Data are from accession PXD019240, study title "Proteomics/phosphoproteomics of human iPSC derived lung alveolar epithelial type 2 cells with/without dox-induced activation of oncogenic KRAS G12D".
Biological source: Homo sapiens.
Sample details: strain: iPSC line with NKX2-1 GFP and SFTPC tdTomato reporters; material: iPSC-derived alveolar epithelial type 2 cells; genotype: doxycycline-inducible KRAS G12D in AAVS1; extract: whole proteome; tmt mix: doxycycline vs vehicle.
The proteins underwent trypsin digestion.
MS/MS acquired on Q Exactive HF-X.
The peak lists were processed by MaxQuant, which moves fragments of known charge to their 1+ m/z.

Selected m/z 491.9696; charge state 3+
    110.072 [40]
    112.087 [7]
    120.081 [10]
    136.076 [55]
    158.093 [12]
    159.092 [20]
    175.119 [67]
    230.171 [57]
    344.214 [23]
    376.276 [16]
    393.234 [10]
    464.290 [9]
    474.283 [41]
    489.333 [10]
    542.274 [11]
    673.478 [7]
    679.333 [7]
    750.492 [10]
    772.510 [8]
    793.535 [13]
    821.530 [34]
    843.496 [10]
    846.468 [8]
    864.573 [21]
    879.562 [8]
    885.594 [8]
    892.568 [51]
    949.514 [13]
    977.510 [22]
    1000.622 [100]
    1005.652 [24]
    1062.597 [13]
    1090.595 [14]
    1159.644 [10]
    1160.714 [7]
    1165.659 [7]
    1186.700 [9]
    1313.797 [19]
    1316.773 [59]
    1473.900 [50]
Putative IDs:
#1 (+229.16)-NK(+229.16)ALDWLR [near certain, 99%]
Modified residues: a TMT 6/10/11-plex tag on the N-terminus and a TMT 6/10/11-plex tag on K2
Molecular formula: C62[13C]8H114N16[15N]2O16
Theoretical neutral mass: 1472.8869 Da
Mass error: +0.0 ppm
Backbone bonds with an ion: 6 of 7
Organism: Homo sapiens
Measured neutral mass: 1472.887 Da
Residues whose order the peaks leave open: K2-A3
Assigned peaks:
mz,ion
112.087,R-NH3 immonium
158.093,y1-NH3
159.092,W immonium
175.119,y1
230.171,intact tag
344.214,b1
474.283,y3
673.478,a2
772.510,b3
885.594,b4
1000.622,b5
1186.700,b6
1473.900,precursor